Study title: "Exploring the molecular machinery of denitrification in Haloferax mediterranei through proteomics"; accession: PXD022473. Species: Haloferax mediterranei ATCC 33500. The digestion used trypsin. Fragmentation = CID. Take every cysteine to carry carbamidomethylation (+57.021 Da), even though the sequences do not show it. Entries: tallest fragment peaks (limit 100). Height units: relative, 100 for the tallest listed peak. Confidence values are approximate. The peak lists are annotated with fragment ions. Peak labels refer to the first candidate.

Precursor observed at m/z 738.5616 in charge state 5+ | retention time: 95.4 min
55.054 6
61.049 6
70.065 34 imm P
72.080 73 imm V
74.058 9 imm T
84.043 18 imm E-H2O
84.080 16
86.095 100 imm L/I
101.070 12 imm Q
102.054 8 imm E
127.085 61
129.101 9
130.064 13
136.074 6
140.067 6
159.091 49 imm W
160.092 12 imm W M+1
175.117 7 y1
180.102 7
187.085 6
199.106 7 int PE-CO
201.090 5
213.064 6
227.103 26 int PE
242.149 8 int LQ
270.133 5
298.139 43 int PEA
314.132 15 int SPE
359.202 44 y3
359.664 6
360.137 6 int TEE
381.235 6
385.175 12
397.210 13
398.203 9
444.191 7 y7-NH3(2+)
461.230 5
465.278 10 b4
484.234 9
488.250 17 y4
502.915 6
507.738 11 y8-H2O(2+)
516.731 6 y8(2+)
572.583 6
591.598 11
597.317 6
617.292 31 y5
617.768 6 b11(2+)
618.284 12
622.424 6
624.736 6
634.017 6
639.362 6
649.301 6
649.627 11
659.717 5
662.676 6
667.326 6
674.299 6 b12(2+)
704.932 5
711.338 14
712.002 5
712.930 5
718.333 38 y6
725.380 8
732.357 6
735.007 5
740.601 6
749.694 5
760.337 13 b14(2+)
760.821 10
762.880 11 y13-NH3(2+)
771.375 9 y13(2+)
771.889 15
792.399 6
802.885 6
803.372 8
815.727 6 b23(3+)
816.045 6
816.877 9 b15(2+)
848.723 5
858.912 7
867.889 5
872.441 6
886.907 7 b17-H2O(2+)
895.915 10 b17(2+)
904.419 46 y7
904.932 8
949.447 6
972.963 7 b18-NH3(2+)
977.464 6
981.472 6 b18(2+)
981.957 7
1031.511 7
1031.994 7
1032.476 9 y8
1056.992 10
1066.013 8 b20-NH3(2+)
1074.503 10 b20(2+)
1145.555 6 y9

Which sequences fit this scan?
TLIHGEDDEHSLDGITGK[Carbamyl]VSPEAVLQWTEEPSR (confidence 0.90)

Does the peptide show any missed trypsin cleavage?
No site was missed.

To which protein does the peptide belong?
Extracellular solute-binding protein (rbsB-2, I3R826), residues 293 to 325.

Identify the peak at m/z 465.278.
m/z 465.278, ion b4, the first 4 residues (TLIH), charge 1+.